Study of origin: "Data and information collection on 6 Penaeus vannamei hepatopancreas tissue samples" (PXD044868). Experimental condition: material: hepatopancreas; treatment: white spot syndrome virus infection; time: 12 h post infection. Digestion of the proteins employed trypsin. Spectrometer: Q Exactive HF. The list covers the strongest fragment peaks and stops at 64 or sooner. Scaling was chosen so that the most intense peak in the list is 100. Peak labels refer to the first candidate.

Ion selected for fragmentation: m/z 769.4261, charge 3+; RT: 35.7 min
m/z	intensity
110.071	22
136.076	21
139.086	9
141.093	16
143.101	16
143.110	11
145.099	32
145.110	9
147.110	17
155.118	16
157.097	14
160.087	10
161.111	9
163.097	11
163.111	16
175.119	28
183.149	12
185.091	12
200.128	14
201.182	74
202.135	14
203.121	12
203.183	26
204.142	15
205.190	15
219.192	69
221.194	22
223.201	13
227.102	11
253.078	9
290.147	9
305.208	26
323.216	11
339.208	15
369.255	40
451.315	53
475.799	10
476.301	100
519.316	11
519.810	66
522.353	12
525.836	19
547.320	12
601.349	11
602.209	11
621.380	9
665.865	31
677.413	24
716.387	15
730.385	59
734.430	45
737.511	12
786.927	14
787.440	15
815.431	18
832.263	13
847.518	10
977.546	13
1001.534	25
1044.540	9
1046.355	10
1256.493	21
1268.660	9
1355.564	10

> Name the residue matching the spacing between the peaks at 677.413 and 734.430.
Gap: 57.017 | Match: glycine (G) | Residue mass: 57.021

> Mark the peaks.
{"519.81": "b3^2", "730.39": "b6^2", "451.32": "y1", "734.43": "y4", "369.26": "b1^2", "665.87": "b5^2", "677.41": "y3", "136.08": "imm(Y)", "815.43": "b8^2", "339.21": "y3^2", "786.93": "b7^2", "737.51": "b1", "601.35": "b4^2", "847.52": "y5", "1268.66": "y8"}

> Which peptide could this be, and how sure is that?
[+304.2054]-K[+304.2054]WDYEELGPEK[+304.2054] (almost certain, 99%)

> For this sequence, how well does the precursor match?
The calculated m/z is 769.4314, so the error is -6.8 ppm.

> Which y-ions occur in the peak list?
y1, y3, y4, y5 and y8.

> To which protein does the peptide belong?
Cj-cadherin (C7M84_012364, A0A3R7PF45), residues 411 to 421.